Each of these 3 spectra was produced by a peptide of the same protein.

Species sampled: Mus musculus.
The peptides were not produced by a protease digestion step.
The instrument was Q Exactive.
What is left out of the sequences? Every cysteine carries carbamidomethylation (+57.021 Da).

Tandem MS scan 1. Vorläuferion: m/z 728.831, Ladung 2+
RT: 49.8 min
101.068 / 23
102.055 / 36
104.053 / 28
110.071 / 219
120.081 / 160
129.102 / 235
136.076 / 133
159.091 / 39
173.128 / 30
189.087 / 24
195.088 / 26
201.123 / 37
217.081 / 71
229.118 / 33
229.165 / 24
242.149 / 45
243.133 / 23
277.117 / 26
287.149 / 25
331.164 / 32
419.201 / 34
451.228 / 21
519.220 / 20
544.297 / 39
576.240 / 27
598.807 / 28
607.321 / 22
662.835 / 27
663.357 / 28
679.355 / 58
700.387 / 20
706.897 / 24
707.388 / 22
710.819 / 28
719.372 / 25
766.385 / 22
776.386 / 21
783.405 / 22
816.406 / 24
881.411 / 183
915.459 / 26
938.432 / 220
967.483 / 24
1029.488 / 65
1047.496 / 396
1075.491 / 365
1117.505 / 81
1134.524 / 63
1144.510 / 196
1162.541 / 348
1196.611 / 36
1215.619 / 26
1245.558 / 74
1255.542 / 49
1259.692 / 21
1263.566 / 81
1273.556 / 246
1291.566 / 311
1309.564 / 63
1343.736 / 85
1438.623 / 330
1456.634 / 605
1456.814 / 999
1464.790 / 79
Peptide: FRDLFSDGHSEF
Chance of being right: 99%
Not ruled out: n/a
Peaks accounted for:
- 102.055: immonium E
- 110.071: immonium H
- 120.081: immonium F
- 277.117: y2-H2O+
- 287.149: b2-NH3+
- 419.201: b3+
- 519.220: y4+
- 576.240: y5+
- 679.355: b5+
- 766.385: b6+
- 881.411: b7+
- 938.432: b8+
- 1047.496: a9+
- 1075.491: b9+
- 1134.524: a10+
- 1144.510: b10-H2O+
- 1162.541: b10+
- 1263.566: a11+
- 1273.556: b11-H2O+
- 1291.566: b11+
- 1309.564: y11+
- 1456.634: p+

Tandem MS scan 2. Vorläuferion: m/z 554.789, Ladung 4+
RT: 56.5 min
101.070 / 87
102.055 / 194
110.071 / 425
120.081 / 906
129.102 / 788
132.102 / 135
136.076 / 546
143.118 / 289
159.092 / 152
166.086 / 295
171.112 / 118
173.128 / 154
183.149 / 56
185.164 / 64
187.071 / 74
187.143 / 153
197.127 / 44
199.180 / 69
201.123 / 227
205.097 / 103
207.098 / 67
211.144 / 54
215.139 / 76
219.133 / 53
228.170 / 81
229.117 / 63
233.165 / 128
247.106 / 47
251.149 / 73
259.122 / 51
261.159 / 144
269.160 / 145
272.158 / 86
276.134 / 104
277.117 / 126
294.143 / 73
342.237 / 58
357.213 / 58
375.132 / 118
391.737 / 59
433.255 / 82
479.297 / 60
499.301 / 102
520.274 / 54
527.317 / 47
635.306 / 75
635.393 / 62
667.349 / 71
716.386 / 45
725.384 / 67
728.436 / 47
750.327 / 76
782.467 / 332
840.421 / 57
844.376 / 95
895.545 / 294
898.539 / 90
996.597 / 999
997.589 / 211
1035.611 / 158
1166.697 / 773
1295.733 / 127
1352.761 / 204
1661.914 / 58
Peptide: VKEYDDNGEGITIFRPLHL
Chance of being right: 99%
Not ruled out: n/a
Peaks accounted for:
- 102.055: immonium E
- 110.071: immonium H
- 120.081: immonium F
- 132.102: y1+
- 136.076: immonium Y
- 143.118: internal GI-CO
- 171.112: internal GI
- 187.071: internal GE
- 187.143: internal IT-CO
- 197.127: internal IT-H2O
- 211.144: b2-NH3+
- 215.139: internal IT
- 228.170: b2+
- 233.165: internal IF-CO
- 251.149: y2-H2O+
- 261.159: internal IF
- 269.160: y2+
- 272.158: internal GIT
- 357.213: b3+
- 391.737: y6++
- 479.297: y4+
- 520.274: b4+
- 635.306: b5+
- 635.393: y5+
- 725.384: y13-NH3++
- 750.327: b6+
- 782.467: y6+
- 840.421: y15-NH3++
- 895.545: y7+
- 996.597: y8+
- 1166.697: y10+
- 1295.733: y11+
- 1352.761: y12+

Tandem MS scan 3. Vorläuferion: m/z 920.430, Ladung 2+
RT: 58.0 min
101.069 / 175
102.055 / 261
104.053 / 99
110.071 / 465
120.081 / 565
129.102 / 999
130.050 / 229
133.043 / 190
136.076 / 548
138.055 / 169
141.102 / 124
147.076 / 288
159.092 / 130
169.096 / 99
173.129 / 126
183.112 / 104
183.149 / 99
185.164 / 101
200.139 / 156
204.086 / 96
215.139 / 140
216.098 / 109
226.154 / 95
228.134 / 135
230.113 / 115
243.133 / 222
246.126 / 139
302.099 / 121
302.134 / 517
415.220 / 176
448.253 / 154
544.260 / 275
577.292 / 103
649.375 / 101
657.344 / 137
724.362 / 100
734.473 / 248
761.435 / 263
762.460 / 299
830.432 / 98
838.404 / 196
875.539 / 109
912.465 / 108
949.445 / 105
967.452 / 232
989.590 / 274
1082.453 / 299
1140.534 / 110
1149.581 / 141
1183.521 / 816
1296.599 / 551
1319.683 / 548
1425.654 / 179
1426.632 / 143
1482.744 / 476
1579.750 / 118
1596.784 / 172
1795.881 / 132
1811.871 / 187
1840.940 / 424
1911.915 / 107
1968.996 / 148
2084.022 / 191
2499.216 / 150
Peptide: SDVLELTDENFESRVS
Chance of being right: 99%
Not ruled out: n/a
Peaks accounted for:
- 102.055: immonium E
- 120.081: immonium F
- 302.134: b3+
- 415.220: b4+
- 448.253: y4+
- 544.260: b5+
- 577.292: y5+
- 657.344: b6+
- 724.362: y6+
- 838.404: y7+
- 949.445: y8-H2O+
- 967.452: y8+
- 1183.521: y10+
- 1296.599: y11+
- 1425.654: y12+

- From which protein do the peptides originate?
  Protein disulfide-isomerase A3 (Pdia3, P27773).

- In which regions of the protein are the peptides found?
  SDVLELTDENFESRVS (25-40), FRDLFSDGHSEF (160-171), VKEYDDNGEGITIFRPLHL (193-211).

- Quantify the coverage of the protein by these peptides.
  They account for 47 of the protein's 505 residues (9%).